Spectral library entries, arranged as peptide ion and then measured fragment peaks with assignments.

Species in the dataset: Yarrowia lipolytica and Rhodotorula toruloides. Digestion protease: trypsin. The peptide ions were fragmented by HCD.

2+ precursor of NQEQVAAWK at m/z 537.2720
120.080 6
129.102 7 y1-H2O
130.085 7 y1-NH3
132.076 10
136.075 6
147.112 14 y1
157.133 4
159.091 5 immonium W
171.112 4
172.071 10
178.309 4
178.325 9
185.129 6
185.163 4
213.159 4
226.082 14 b2-NH3
226.117 4
226.154 4
237.123 15
239.174 4
243.108 10 b2
244.094 4
254.149 12
282.181 38
284.197 11
285.157 6
294.182 7
325.187 12
333.191 7 y2
338.100 5
339.238 6
353.218 100
372.153 6 b3
396.260 4
397.183 5
404.231 9 y3
424.257 33
438.267 7
462.192 5
466.303 28
467.681 11
470.654 5
475.197 6
475.267 14 y4
476.682 5
492.208 11
492.318 7
509.347 21
519.255 15
520.238 10
528.767 4
571.300 8
572.296 6
574.337 8 y5
662.340 7
685.371 4 y6-NH3
702.395 12 y6
773.374 7
781.605 4
790.398 17
810.399 15
831.439 27 y7
969.480 11
970.496 9
Match probability: 99%

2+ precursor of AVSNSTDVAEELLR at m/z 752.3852
143.117 69 a2
148.224 10
157.060 4
171.112 37 b2
174.086 4 int(SN-CO)
175.118 18 y1
178.315 4
185.054 4
202.081 26 int(SN)
240.134 4 b3-H2O
258.143 11 b3
271.103 4 int(SNS-H2O)
288.202 10 y2
289.113 11 int(SNS)
354.177 7 b4-H2O
372.145 4
401.286 10 y3
424.183 3
459.218 7 b5
470.151 5
473.182 3
474.187 7
488.161 5
505.189 7
525.150 4
530.329 18 y4
542.171 4
548.783 4
557.789 3 y10-H2O²⁺
568.157 8
586.163 4
587.231 4
604.252 5
614.813 3 y11-H2O²⁺
640.809 4
649.323 4
649.815 5
657.292 4
658.322 9 y12-H2O²⁺
659.371 36 y5
667.332 5 y12²⁺
675.297 4 b7
730.409 100 y6
730.558 3
734.862 3
743.381 3 p-H2O²⁺
743.873 8 p-NH3²⁺
757.331 3 b8-NH3
758.370 3
829.477 47 y7
845.410 5
944.504 79 y8
1045.551 79 y9
1096.561 11
1114.571 8 y10-H2O
1132.583 68 y10
1229.599 6 y11-NH3
1246.626 32 y11
1297.637 3
1298.628 5
1315.648 6 y12-H2O
1316.635 21 y12-NH3
1333.658 86 y12
1443.701 4
Match probability: 99%

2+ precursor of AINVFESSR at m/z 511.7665
110.070 11
115.086 6
120.080 9 immonium F
128.074 5
128.085 7
129.102 7
136.075 18
156.111 5
157.132 51 a2
158.091 29 y1-NH3
175.118 100 y1
178.318 16
185.127 14 b2
186.087 7
186.123 15
187.144 6
195.075 4
212.102 7
214.118 8
235.143 11
262.667 5
271.176 36 a3
288.202 5
299.170 26 b3
338.206 9
379.684 10
384.729 42
387.270 6
398.242 6 b4
399.176 5
438.243 5
447.235 22
454.741 43
460.241 7
468.755 15
470.300 4
474.887 8
478.225 9 y4
481.254 17
481.746 13
490.259 40
494.231 6
494.306 10
495.214 5
495.291 8
524.330 14
625.294 36 y5
626.297 55
647.335 5
671.395 5
711.822 5
724.356 6 y6
725.364 18
758.364 10
760.375 7
761.375 20 b7
768.449 21
822.379 6
838.404 17 y7
839.409 73
893.482 6
908.484 7
924.440 9
963.460 6
Match probability: 99%

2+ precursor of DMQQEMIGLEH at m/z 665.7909
110.071 20 immonium H
129.066 9
132.660 7
136.076 6
143.118 19 int(IG-CO)
156.077 66 y1
163.104 6
171.076 47
171.113 7 int(IG)
178.318 30
199.180 9
201.123 14
219.080 85 a2
219.098 7
229.066 10 b2-H2O
239.115 9
240.098 16
247.075 29 b2
257.124 8 int(QQ)
264.103 12
267.109 29 y2-H2O
285.120 22 y2
286.141 53
352.118 9
353.217 8
369.143 28
371.231 15
375.135 23 b3
376.198 9
390.211 8
392.158 12
398.014 8
398.204 15 y3
399.225 28
455.227 100 y4
456.238 9
477.243 12
482.260 9
500.182 13
503.184 10
525.242 11
533.755 38 y9-H2O²⁺
542.763 15 y9²⁺
553.290 21
568.311 45 y5
606.288 9
656.835 13
699.355 47 y6
720.331 67
763.275 9 b6
801.388 10
810.388 11 y7-H2O
819.401 86
828.396 65 y7
932.485 70
939.435 43 y8-NH3
956.453 42 y8
1045.554 13
1050.455 11
1067.491 26 y9-NH3
1084.531 22
1103.575 11
1104.608 13
1160.581 16
Match probability: 99%